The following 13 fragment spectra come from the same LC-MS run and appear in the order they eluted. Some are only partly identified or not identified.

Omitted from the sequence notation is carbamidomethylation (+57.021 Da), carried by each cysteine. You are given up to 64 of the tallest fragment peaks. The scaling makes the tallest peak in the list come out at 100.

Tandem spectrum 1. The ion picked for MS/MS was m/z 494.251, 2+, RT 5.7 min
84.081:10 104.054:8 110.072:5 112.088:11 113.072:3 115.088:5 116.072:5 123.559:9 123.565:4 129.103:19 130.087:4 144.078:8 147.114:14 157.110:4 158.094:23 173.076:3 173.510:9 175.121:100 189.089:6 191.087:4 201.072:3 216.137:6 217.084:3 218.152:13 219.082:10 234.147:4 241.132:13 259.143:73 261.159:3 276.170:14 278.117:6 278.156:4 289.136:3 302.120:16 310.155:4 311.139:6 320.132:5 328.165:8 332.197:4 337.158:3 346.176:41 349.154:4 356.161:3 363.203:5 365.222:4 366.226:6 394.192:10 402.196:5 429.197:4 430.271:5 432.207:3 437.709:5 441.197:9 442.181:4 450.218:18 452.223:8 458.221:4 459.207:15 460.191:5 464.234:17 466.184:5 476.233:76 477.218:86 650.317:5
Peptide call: LSHNSNSTK 85%
Explained peaks:
- y1+, 147.114
- y6+, 650.317
- y7++, 394.192
- y8++, 437.709
- y1-H2O+, 129.103
- y1-NH3+, 130.087
- y8-NH3++, 429.197
- Imm-K-NH3, 84.081
- Imm-H, 110.072

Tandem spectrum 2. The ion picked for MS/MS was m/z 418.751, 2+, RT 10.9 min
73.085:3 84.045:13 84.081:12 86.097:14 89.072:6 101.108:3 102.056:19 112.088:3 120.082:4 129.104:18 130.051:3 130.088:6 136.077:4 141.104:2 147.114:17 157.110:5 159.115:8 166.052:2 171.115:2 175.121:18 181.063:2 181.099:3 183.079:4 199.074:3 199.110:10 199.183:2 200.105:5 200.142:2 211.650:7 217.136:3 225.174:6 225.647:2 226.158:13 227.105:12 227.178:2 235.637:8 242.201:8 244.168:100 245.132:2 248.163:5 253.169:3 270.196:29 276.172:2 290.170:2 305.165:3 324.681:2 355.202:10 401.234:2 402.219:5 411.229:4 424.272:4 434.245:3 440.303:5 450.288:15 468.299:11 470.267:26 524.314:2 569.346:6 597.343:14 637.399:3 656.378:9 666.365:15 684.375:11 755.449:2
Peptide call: AQLLYTK 90%
Explained peaks:
- y1+, 147.114
- y2+, 248.163
- y3+, 411.229
- y4+, 524.314
- y5+, 637.399
- b2+, 200.105
- y1-H2O+, 129.104
- y1-NH3+, 130.088
- b2-NH3+, 183.079
- Imm-Q-NH3, 84.045
- Imm-K-NH3, 84.081
- Imm-L/I, 86.097
- Imm-K, 101.108
- Imm-Y, 136.077

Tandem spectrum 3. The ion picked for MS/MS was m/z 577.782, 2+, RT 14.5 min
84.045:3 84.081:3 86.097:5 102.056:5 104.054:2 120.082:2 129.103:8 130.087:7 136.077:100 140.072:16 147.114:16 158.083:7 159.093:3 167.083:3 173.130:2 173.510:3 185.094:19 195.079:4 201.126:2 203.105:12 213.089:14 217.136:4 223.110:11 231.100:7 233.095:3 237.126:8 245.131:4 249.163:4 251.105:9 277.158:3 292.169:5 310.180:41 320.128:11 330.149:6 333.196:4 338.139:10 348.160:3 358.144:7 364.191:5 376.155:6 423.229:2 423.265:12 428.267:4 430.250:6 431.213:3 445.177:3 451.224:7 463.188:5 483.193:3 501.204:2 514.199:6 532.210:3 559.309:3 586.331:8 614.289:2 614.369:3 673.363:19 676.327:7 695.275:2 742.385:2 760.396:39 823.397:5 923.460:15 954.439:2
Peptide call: VTMFGAACAAR 60%
Explained peaks:
- y7+, 676.327
- y8+, 823.397
- y9+, 954.439
- b2+, 201.126
- y7-NH3++, 330.149
- a2+, 173.130
- Imm-M, 104.054
- Imm-F, 120.082

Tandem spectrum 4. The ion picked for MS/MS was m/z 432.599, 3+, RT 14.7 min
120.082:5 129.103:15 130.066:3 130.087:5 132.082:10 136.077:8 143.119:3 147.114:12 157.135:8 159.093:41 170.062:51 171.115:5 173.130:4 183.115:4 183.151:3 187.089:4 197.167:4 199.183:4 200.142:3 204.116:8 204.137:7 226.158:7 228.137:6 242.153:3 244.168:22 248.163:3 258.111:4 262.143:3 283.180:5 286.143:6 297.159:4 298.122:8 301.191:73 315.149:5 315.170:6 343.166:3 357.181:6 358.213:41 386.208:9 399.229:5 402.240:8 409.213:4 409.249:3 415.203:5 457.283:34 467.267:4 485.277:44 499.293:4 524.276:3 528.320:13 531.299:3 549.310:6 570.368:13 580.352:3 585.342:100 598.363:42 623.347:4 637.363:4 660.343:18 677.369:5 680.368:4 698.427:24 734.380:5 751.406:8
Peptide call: KADAVLLGAVGGPK 99%
Explained peaks:
- y1+, 147.114
- y2+, 244.168
- y3+, 301.191
- y4+, 358.213
- y5+, 457.283
- y6+, 528.320
- y7+, 585.342
- y8+, 698.427
- b2+, 200.142
- b3+, 315.170
- b4+, 386.208
- b5+, 485.277
- b6+, 598.363
- y1-H2O+, 129.103
- y1-NH3+, 130.087
- y2-H2O+, 226.158
- y3-H2O+, 283.180
- b2-NH3+, 183.115
- b3-H2O+, 297.159
- b5-H2O+, 467.267
- b6-H2O+, 580.352
- a6+, 570.368
- internal-AV-CO, 143.119
- internal-AV, 171.115
- internal-GAV, 228.137
- internal-LGA, 242.153
- internal-ADA, 258.111
- internal-DAV, 286.143
- internal-ADAV, 357.181
- internal-DAVL, 399.229

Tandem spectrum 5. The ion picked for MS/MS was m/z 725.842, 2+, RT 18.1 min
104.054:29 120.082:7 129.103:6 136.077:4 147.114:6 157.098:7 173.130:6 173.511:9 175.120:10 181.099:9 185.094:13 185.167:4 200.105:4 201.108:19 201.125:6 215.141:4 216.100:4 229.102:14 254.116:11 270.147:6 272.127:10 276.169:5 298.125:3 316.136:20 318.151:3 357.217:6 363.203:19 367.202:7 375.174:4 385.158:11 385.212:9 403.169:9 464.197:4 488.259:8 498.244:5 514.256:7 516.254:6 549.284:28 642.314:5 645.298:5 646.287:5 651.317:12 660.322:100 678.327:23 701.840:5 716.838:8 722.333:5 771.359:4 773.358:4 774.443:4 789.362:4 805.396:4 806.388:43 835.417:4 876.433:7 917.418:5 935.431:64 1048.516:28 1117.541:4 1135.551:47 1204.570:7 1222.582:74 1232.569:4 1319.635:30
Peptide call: MPSSLEQEWSTR 99%
Explained peaks:
- y1+, 175.120
- y2+, 276.169
- y3+, 363.203
- y4+, 549.284
- y5+, 678.327
- y6+, 806.388
- y7+, 935.431
- y8+, 1048.516
- y9+, 1135.551
- y10+, 1222.582
- y11+, 1319.635
- y11++, 660.322
- b2+, 229.102
- b3+, 316.136
- b4+, 403.169
- b5+, 516.254
- b6+, 645.298
- b7+, 773.358
- y6-NH3+, 789.362
- y7-H2O+, 917.418
- y9-H2O+, 1117.541
- y10-H2O+, 1204.570
- y11-H2O++, 651.317
- b3-H2O+, 298.125
- b4-H2O+, 385.158
- b5-H2O+, 498.244
- a2+, 201.108
- a4+, 375.174
- a5+, 488.259
- prec-H2O++, 716.838
- internal-PS-CO, 157.098
- internal-SL-CO, 173.130
- internal-PS, 185.094
- internal-SL, 201.125
- internal-PSS-H2O, 254.116
- internal-PSS, 272.127
- internal-PSSL, 385.212
- internal-PSSLE, 514.256
- internal-PSSLEQ, 642.314
- Imm-M, 104.054

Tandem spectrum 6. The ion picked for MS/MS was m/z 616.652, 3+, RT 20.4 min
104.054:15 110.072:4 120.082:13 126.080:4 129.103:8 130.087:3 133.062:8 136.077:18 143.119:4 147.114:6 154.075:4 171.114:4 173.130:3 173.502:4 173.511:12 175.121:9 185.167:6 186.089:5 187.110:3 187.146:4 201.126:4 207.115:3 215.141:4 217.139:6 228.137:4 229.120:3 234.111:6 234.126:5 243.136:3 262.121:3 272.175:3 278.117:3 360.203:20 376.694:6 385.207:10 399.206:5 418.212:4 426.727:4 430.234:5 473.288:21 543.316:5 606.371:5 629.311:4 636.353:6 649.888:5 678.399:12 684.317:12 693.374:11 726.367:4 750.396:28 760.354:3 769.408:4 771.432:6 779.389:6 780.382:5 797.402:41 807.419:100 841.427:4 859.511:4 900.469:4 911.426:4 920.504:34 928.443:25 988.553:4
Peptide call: APHTYNLMLGGGYLGQR 99%
Explained peaks:
- y1+, 175.121
- y3+, 360.203
- y4+, 473.288
- y5+, 636.353
- y6+, 693.374
- y7+, 750.396
- y8+, 807.419
- y9+, 920.504
- b6+, 684.317
- b7+, 797.402
- b7++, 399.206
- b8+, 928.443
- b7-H2O+, 779.389
- b7-NH3+, 780.382
- a7+, 769.408
- internal-LG-CO, 143.119
- internal-LG, 171.114
- internal-GQ, 186.089
- internal-NL, 228.137
- internal-YN, 278.117
- internal-PHTYNL, 726.367
- Imm-M, 104.054
- Imm-H, 110.072
- Imm-Y, 136.077

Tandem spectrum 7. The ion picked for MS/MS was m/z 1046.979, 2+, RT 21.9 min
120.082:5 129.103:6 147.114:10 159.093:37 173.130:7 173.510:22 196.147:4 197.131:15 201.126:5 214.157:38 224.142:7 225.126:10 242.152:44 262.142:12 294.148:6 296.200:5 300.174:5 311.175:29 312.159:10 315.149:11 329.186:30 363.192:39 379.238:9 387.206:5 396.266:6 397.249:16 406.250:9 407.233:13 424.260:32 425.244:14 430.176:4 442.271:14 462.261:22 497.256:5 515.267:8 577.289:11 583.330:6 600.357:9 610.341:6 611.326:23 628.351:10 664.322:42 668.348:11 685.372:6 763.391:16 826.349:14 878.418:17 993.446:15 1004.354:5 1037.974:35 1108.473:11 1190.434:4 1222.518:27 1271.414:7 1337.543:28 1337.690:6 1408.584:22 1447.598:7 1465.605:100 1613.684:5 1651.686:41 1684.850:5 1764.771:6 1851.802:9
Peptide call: QLSLWGADNDDDVSDVTDK 99%
Explained peaks:
- y1+, 147.114
- y2+, 262.142
- y3+, 363.192
- y4+, 462.261
- y5+, 577.289
- y6+, 664.322
- y7+, 763.391
- y8+, 878.418
- y9+, 993.446
- y10+, 1108.473
- y11+, 1222.518
- y12+, 1337.543
- y13+, 1408.584
- y14+, 1465.605
- y15+, 1651.686
- y15++, 826.349
- y16+, 1764.771
- y17+, 1851.802
- b2+, 242.152
- b3+, 329.186
- b4+, 442.271
- b5+, 628.351
- b6+, 685.372
- y1-H2O+, 129.103
- y14-H2O+, 1447.598
- b2-H2O+, 224.142
- b2-NH3+, 225.126
- b3-H2O+, 311.175
- b3-NH3+, 312.159
- b4-H2O+, 424.260
- b4-NH3+, 425.244
- b5-H2O+, 610.341
- b5-NH3+, 611.326
- b6-NH3+, 668.348
- b15-H2O+, 1613.684
- a2+, 214.157
- a5+, 600.357
- prec-H2O++, 1037.974
- internal-LS-CO, 173.130
- internal-LS, 201.126
- internal-LW, 300.174
- internal-WGA, 315.149
- internal-SLW, 387.206
- internal-WGAD, 430.176
- Imm-W, 159.093

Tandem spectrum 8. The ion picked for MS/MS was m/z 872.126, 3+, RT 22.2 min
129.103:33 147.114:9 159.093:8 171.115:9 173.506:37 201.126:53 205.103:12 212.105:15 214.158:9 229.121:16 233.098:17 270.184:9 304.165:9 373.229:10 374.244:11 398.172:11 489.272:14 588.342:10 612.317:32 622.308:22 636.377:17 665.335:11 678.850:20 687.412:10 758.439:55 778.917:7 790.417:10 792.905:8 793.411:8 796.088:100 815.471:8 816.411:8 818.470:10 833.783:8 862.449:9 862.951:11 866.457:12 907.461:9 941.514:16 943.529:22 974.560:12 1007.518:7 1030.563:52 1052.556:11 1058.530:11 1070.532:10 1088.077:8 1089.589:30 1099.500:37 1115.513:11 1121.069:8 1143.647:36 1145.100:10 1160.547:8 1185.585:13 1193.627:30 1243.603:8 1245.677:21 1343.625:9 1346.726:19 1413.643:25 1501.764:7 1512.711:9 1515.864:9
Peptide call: DLPNADKETDPFKLSGAQVVDNLK 99%
Explained peaks:
- y1+, 147.114
- y3+, 374.244
- y4+, 489.272
- y5+, 588.342
- y6+, 687.412
- y7+, 815.471
- y9+, 943.529
- y10+, 1030.563
- y11+, 1143.647
- y12++, 636.377
- y14+, 1515.864
- y14++, 758.439
- y19++, 1052.556
- y20++, 1088.077
- y21++, 1145.100
- y22++, 1193.627
- y22+++, 796.088
- y23+++, 833.783
- b2+, 229.121
- b10+, 1099.500
- b12+, 1343.625
- b14++, 792.905
- b21++, 1121.069
- y1-H2O+, 129.103
- a2+, 201.126
- prec-NH3+++, 866.457
- internal-PN, 212.105
- internal-PFK, 373.229
- internal-PNAD, 398.172
- b14++ isotope, 793.411
Apparently also in the isolation window: VAVETGVDGVDVVIGTSK/2 at m/z 872.98, with b2+ 171.115, b3+ 270.184, y8+ 818.470, y10+ 974.560, y11+ 1089.589, y13+ 1245.677, y14+ 1346.726

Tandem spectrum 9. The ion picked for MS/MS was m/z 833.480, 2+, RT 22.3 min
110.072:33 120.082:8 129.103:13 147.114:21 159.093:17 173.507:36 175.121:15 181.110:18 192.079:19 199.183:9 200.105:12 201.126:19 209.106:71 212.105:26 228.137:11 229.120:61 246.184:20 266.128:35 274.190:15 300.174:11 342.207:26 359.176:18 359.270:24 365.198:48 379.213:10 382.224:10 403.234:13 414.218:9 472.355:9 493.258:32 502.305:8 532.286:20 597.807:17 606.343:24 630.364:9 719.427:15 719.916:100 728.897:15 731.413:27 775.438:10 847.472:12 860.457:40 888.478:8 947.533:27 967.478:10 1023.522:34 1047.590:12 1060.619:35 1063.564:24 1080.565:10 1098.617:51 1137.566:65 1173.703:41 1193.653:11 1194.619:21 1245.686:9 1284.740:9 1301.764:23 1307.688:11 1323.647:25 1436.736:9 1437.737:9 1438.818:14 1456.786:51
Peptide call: VQHQLIDSAAMILVK 99%
Explained peaks:
- y1+, 147.114
- y2+, 246.184
- y3+, 359.270
- y4+, 472.355
- y9+, 947.533
- y10+, 1060.619
- y11+, 1173.703
- y12+, 1301.764
- y13+, 1438.818
- y13++, 719.916
- b2+, 228.137
- b3+, 365.198
- b4+, 493.258
- b5+, 606.343
- b6+, 719.427
- b10+, 1063.564
- b10++, 532.286
- b11++, 597.807
- b12+, 1307.688
- y1-H2O+, 129.103
- y12-NH3+, 1284.740
- y14-NH3++, 775.438
- internal-LID, 342.207
- internal-HQL, 379.213
- Imm-H, 110.072

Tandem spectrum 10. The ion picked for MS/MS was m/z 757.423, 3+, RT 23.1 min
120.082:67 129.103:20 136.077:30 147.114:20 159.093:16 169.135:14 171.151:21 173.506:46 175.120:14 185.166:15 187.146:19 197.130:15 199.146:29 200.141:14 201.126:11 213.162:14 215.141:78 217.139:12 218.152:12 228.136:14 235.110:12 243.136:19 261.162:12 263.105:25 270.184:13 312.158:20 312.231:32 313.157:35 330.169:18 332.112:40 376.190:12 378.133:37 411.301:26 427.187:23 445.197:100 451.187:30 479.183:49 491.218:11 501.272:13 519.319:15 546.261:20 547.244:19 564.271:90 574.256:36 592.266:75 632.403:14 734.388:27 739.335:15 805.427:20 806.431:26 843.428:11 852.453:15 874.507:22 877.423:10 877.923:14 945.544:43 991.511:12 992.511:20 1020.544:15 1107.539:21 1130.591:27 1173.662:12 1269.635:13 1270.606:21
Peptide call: VVIVVGNGSSGQDIANQLTTVAK 90%
Explained peaks:
- y1+, 147.114
- y2+, 218.152
- y5+, 519.319
- y6+, 632.403
- y8+, 874.507
- y9+, 945.544
- y11+, 1173.662
- b2+, 199.146
- b3+, 312.231
- b4+, 411.301
- y1-H2O+, 129.103
- y2-H2O+, 200.141
- y2-NH3+, 201.126
- y17-H2O++, 843.428
- a2+, 171.151

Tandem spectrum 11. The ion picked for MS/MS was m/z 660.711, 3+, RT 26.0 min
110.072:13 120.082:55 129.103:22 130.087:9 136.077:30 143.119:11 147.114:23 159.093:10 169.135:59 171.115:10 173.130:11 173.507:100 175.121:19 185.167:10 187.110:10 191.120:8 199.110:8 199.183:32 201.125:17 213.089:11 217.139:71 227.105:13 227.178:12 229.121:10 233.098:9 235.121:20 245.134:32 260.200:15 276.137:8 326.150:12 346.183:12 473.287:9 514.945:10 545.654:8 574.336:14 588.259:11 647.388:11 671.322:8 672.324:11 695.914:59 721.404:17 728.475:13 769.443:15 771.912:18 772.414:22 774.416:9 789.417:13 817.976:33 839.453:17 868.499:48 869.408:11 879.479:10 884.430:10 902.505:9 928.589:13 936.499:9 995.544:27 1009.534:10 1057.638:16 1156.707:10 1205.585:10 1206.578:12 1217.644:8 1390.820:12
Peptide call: LMTPFPHVETVNIQLLK 99%
Explained peaks:
- y1+, 147.114
- y2+, 260.200
- y6+, 728.475
- y8+, 928.589
- y9+, 1057.638
- y10+, 1156.707
- y11++, 647.388
- y12+, 1390.820
- y12++, 695.914
- y13++, 769.443
- y14++, 817.976
- y14+++, 545.654
- y15++, 868.499
- b2+, 245.134
- b3+, 346.183
- y1-H2O+, 129.103
- y1-NH3+, 130.087
- a2+, 217.139
- Imm-H, 110.072
- Imm-F, 120.082

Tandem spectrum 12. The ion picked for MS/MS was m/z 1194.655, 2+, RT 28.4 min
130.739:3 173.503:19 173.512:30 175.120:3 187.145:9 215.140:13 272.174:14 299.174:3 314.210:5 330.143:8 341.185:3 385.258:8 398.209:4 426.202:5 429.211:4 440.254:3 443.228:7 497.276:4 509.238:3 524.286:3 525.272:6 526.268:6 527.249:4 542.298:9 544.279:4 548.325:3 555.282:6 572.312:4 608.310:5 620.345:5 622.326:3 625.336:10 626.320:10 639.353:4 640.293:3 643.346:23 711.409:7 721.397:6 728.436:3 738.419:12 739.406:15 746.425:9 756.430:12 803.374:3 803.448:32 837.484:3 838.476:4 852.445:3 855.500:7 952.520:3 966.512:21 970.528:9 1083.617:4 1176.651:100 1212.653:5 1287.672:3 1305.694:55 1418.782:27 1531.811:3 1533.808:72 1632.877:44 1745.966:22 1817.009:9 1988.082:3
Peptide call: TLVSGNALVDIEPIYGPTYLPR 99%
Explained peaks:
- y1+, 175.120
- y2+, 272.174
- y3+, 385.258
- y4+, 548.325
- y6+, 746.425
- y7+, 803.448
- y8+, 966.512
- y10+, 1176.651
- y11+, 1305.694
- y12+, 1418.782
- y13+, 1533.808
- y14+, 1632.877
- y15+, 1745.966
- y16+, 1817.009
- y18+, 1988.082
- b2+, 215.140
- b3+, 314.210
- b6+, 572.312
- b7+, 643.346
- b8+, 756.430
- b9+, 855.500
- b10+, 970.528
- b11+, 1083.617
- b12+, 1212.653
- b5-H2O+, 440.254
- b6-NH3+, 555.282
- b7-H2O+, 625.336
- b7-NH3+, 626.320
- b8-H2O+, 738.419
- b8-NH3+, 739.406
- b9-H2O+, 837.484
- b9-NH3+, 838.476
- b10-H2O+, 952.520
- a2+, 187.145
- a8+, 728.436
- internal-NAL, 299.174
- internal-SGNA, 330.143

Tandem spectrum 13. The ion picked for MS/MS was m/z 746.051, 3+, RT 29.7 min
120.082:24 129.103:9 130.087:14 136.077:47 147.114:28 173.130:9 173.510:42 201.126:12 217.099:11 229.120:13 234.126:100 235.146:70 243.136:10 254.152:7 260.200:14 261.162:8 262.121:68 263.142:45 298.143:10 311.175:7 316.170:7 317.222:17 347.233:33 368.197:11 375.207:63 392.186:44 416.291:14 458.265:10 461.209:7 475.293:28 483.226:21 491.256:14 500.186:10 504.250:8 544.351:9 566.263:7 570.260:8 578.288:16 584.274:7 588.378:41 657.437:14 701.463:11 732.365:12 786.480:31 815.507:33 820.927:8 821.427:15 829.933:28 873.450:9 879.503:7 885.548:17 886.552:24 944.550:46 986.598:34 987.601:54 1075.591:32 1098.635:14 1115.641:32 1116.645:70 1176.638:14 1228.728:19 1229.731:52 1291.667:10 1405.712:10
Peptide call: YVEVSPGVNDTMENLLQSIK 99%
Explained peaks:
- y1+, 147.114
- y2+, 260.200
- y3+, 347.233
- y4+, 475.293
- y5+, 588.378
- y6+, 701.463
- y7+, 815.507
- y8+, 944.550
- y9+, 1075.591
- y10+, 1176.638
- y11+, 1291.667
- y12+, 1405.712
- y15++, 829.933
- y16++, 873.450
- b2+, 263.142
- b3+, 392.186
- b4+, 491.256
- b5+, 578.288
- b7+, 732.365
- y1-H2O+, 129.103
- y1-NH3+, 130.087
- y4-NH3+, 458.265
- y15-H2O++, 820.927
- y15-NH3++, 821.427
- a2+, 235.146
- internal-SI-CO, 173.130
- internal-SI, 201.126
- internal-VE, 229.120
- internal-PGV, 254.152
- internal-PGVN, 368.197
- internal-PGVND, 483.226
- internal-PGVNDT, 584.274
- Imm-Y, 136.077

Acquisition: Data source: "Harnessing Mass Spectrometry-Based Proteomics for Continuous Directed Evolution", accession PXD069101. Species: Saccharomyces cerevisiae. Conditions of this sample: method: nano C18 LC, Orbitrap Fusion DDA, label-free. Peptides were produced with trypsin as the protease. Fragmentation method: HCD.